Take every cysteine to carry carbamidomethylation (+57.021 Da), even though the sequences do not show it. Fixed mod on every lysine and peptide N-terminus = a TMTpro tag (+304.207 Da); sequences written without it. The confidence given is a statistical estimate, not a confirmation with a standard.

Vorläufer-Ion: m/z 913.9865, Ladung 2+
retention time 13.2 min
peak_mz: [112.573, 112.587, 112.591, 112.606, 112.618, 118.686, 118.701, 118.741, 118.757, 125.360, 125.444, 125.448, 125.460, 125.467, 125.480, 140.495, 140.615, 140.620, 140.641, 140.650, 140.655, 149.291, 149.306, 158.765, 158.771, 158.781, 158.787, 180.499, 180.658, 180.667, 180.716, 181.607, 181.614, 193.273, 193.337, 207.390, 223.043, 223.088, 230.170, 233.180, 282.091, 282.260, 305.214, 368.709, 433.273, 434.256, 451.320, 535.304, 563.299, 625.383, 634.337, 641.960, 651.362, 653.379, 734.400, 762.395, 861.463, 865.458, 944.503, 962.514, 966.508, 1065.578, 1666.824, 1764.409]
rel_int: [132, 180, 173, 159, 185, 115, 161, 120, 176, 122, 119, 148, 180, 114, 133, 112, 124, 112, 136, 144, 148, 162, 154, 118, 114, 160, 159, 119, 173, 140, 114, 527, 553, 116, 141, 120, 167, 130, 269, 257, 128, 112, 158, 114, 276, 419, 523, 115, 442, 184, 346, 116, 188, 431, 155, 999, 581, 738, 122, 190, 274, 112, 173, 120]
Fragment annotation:
ion	m/z
y1 +K	451.320
y3 +SD	653.379
y5 +PD	865.458
y6 +T	966.508
y7 +V	1065.578
b1 +E	434.256
b2 +E	563.299
b3 +A	634.337
b4 +Q	762.395
b5 +V	861.463
b6 +T	962.514
b6-H2O	944.503
a2	535.304
a4	734.400
cleaved tag	305.214
Sequence: EEAQVTPDSDK (prob. 99%)
Modifications: only the fixed ones; Chemical formula: C65[13C]14H129N15[15N]4O29; Precursor mass error: +1.6 ppm; Intensity explained: 41%; Backbone bonds with an ion: 8 of 10; Protein match: Filamin-B (FLNB, O75369); Position in protein: 301-311; Organism: Homo sapiens; Precursor neutral mass: 1825.958 Da; Stretches of unproven order: P7-D8, S9-D10

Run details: Derived from Homo sapiens. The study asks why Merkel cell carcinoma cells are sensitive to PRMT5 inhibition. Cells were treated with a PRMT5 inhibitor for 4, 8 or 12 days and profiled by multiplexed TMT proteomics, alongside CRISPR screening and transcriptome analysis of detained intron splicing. Experimental condition: material: Merkel cell carcinoma cells. The peptides come from proteins digested with trypsin. Mass spectrometer: Orbitrap Eclipse. Fragmentation method: HCD.